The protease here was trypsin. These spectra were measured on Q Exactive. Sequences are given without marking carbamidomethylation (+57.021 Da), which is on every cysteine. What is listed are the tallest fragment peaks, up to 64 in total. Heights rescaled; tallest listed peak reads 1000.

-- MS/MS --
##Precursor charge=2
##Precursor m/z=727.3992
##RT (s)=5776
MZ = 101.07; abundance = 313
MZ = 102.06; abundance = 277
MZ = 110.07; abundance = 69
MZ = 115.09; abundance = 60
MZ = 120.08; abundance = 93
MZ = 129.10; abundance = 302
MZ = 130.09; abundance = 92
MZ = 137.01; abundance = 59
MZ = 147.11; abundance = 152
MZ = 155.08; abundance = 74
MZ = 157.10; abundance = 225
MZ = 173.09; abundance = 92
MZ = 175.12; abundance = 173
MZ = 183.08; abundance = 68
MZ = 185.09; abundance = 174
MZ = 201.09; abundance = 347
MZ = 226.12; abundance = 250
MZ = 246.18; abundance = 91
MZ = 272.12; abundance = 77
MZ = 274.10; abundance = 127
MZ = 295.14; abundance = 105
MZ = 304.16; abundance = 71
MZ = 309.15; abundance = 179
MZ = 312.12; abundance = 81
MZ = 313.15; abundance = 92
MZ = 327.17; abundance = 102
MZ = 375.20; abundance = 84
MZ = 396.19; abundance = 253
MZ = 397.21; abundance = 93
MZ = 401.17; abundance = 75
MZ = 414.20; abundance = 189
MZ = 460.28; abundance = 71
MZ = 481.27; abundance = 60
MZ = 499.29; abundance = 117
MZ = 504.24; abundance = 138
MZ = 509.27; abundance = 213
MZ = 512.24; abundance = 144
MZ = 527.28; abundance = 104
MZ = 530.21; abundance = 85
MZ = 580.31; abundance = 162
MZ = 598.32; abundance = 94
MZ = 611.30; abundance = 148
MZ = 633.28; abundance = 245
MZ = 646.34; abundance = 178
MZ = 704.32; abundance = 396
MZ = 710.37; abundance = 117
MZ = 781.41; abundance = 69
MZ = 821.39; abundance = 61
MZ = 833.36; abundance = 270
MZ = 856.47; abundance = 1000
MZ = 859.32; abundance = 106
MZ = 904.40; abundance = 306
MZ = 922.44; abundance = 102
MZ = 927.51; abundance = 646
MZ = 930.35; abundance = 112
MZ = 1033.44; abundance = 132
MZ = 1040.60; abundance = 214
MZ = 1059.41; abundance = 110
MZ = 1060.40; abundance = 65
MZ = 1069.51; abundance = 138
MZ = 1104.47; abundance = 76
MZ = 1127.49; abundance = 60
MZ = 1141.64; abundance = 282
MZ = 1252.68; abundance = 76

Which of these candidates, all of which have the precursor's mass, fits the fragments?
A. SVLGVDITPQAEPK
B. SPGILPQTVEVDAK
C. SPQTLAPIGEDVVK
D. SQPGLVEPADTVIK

Answer: C
Ion matches (b and y): 1 for A, 2 for B, 13 for C and 3 for D.

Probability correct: 0.99
Annotation:
101.07  Q immonium
102.06  E immonium
129.10  y1-H2O
130.09  y1-NH3
147.11  y1
157.10  a2
185.09  b2
226.12  int(PQ)
246.18  y2
295.14  b3-H2O
309.15  int(PQT-H2O)
313.15  b3
327.17  int(PQT)
396.19  b4-H2O
397.21  int(PIGE)
401.17  int(GEDV)
414.20  b4
460.28  y4
499.29  a5
509.27  b5-H2O
512.24  int(PIGED)
527.28  b5
580.31  b6-H2O
598.32  b6
611.30  int(PIGEDV)
646.34  y6
856.47  y8
927.51  y9
1040.60  y10
1141.64  y11
1252.68  y12-NH3